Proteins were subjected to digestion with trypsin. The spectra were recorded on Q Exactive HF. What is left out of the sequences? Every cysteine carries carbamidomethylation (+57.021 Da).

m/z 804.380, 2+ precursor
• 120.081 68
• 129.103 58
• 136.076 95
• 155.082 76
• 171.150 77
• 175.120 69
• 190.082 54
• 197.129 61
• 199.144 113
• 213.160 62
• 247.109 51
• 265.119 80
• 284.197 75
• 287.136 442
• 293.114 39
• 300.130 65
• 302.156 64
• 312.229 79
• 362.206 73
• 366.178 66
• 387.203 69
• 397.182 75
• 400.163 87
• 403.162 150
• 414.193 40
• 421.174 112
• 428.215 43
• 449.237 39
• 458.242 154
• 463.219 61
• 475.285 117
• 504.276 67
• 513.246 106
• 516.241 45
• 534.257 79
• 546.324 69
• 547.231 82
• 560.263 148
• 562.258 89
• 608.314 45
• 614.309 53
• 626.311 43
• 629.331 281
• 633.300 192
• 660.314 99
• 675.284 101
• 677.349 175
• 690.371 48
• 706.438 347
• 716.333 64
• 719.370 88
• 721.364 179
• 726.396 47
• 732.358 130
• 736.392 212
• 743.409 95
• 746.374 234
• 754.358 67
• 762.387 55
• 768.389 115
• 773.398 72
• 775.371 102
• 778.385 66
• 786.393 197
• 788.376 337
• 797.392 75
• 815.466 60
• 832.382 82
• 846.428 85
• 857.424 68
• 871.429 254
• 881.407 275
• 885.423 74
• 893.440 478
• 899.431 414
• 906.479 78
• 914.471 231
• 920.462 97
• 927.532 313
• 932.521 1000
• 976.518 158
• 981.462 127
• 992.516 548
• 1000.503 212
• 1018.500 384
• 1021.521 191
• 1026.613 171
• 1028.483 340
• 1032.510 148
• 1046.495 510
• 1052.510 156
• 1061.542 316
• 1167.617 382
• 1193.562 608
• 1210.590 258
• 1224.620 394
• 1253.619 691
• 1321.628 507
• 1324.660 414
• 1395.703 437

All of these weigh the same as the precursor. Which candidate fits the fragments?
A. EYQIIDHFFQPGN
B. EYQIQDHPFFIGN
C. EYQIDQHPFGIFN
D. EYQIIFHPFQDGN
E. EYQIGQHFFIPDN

Answer: A

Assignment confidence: 0.98
Explained peaks: 120.081 imm F, 136.076 imm Y, 190.082 y2, 265.119 a2, 287.136 y3, 293.114 b2, 366.178 int. IDH, 397.182 y4-H2O, 400.163 int. DHF, 403.162 b3-H2O, 421.174 b3, 513.246 int. IDHF, 516.241 b4-H2O, 534.257 b4, 547.231 int. DHFF, 560.263 int. HFFQ, 562.258 y5, 629.331 b5-H2O, 871.429 a7, 881.407 b7-H2O, 899.431 b7, 1018.500 a8, 1028.483 b8-H2O, 1046.495 b8, 1193.562 b9, 1321.628 b10